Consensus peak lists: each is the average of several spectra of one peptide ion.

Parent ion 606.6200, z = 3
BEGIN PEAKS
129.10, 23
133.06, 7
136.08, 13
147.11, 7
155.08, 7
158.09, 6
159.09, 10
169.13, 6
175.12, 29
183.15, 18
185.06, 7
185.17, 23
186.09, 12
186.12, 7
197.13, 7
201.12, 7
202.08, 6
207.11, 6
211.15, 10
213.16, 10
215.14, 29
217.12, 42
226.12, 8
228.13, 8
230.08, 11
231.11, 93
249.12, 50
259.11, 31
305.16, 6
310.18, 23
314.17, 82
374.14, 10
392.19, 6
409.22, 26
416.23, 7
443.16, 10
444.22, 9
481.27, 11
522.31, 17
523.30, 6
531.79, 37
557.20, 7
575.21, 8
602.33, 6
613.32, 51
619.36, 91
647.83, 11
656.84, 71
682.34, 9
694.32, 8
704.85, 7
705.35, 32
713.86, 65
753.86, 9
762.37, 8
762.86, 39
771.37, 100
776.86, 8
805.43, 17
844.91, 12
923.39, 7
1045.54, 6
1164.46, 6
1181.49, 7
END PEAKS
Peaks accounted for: 175.12 -> y1, 409.22 -> y3, 522.31 -> y4, 619.36 -> y5, 310.18 -> y5++, 805.43 -> y7, 481.27 -> y8++, 531.79 -> y9++, 613.32 -> y10++, 656.84 -> y11++, 713.86 -> y12++, 771.37 -> y13++, 844.91 -> y14++, 158.09 -> y1-NH3, 305.16 -> y2-NH3, 392.19 -> y3-NH3, 602.33 -> y5-NH3, 1045.54 -> y9-NH3, 647.83 -> y11-H2O++, 704.85 -> y12-H2O++, 762.37 -> y13-H2O++, 762.86 -> y13-NH3++, 259.11 -> b2-H2O, 374.14 -> b3-H2O, 575.21 -> b5-H2O, 1181.49 -> b10-H2O, 249.12 -> a2, 183.15 -> internal-PL-CO, 201.12 -> internal-LS, 202.08 -> internal-NS, 211.15 -> internal-PL, 230.08 -> internal-DN, 444.22 -> internal-TRGE, 136.08 -> imm. Y
Call: EFDNSYTRGEPLSFR (confident)
PTMs: none
Chemical formula: C80H116N22O27
Theoretical neutral mass: 1816.8380 Da
Explained intensity: 62%
From protein: FKBP-type peptidyl-prolyl cis-trans isomerase FkpA (fkpA, P45523)
Taxon: Escherichia coli

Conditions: The sample was prepared from Escherichia coli. Fragmented by HCD.